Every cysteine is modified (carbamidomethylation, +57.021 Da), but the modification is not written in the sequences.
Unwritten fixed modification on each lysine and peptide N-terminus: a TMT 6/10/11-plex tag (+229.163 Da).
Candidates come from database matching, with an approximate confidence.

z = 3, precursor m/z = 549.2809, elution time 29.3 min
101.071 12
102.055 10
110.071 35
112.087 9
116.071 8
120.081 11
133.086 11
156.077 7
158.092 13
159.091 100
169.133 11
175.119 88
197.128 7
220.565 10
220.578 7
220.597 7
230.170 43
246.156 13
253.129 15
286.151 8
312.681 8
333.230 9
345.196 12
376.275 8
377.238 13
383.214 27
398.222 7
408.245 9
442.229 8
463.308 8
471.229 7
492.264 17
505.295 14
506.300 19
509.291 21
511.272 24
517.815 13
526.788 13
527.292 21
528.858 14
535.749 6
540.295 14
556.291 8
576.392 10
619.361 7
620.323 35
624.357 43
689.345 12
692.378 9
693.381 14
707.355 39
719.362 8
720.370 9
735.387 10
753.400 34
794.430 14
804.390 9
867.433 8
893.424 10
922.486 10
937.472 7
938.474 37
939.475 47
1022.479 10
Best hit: DFQSWELQHAR
Confidence in the match: 0.99
Modified residues: only the fixed ones; Monoisotopic mass: 1644.8211 Da; Explained intensity: 59%; Protein: Universal stress protein (DQK91_15740, A0A6P1ZDY6); Neutral mass: 1644.821 Da; Residues whose order the peaks leave open: none
Annotation: {"159.091": "imm. W", "175.119": "y1", "939.475": "y7", "624.357": "y5", "230.170": "cleaved tag", "707.355": "b4", "110.071": "imm. H", "620.323": "b3", "753.400": "y6", "383.214": "y3", "511.272": "y4", "492.264": "b2", "158.092": "y1-NH3", "246.156": "y2", "689.345": "b4-H2O", "345.196": "b1", "101.071": "imm. Q", "120.081": "imm. F", "102.055": "imm. E", "1022.479": "b6", "735.387": "y6-H2O", "112.087": "imm. R-NH3", "312.681": "y5^2"}

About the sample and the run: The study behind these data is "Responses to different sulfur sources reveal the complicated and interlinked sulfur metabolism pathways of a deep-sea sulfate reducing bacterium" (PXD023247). The sample comes from Oceanidesulfovibrio marinus. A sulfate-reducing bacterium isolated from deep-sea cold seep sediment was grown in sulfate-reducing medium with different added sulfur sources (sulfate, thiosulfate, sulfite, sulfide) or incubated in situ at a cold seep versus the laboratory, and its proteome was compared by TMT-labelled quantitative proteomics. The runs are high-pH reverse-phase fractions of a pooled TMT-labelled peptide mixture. Proteolysis: trypsin. Data were collected with HCD fragmentation on Q Exactive Plus.